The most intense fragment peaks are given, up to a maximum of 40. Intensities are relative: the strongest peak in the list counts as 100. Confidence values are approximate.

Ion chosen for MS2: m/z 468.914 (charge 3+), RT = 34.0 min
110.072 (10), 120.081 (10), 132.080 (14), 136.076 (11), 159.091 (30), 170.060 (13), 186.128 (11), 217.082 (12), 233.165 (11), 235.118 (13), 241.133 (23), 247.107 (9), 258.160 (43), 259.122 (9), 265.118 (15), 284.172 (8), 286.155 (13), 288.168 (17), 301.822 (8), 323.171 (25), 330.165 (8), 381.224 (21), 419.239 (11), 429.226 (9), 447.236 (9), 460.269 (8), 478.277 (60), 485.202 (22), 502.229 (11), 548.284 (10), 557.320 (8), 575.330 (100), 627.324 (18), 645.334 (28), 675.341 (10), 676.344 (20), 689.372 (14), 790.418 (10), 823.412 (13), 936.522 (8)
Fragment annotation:
ion	m/z
y2 +HK	284.172
y3 +P	381.224
y4 +P	478.277
y5 +P	575.330
y5++	288.168
y6 +N	689.372
y7 +T	790.418
b2 +WV	286.155
b4 +TD	502.229
y4-H2O	460.269
a2	258.160
TD internal	217.082
PH internal	235.118
TDL internal	330.165
PPPH internal	429.226
immonium H	110.072
immonium W	159.091
Putative peptide: WVTDLTNPPPHK (prob. 0.99)
PTMs: none | Calculated mass: 1403.7197 Da | Explained intensity: 55% | Backbone bonds with an ion: 8 of 11 | Protein: ER membrane protein complex subunit 4 (SMACR_07170, A0A8S8ZTP7) | Observed mass: 1403.720 Da | Residues the ladder does not order: W1-V2, T3-D4, H11-K12

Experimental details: Species sampled: Sordaria macrospora. Experimental condition: strain: R19027 (wild type); genotype: wild type; genome: PRJNA391581; material: mycelium; time: 7 days; medium: BMM liquid medium; method: trypsin digestion, pH 8. Protease: trypsin.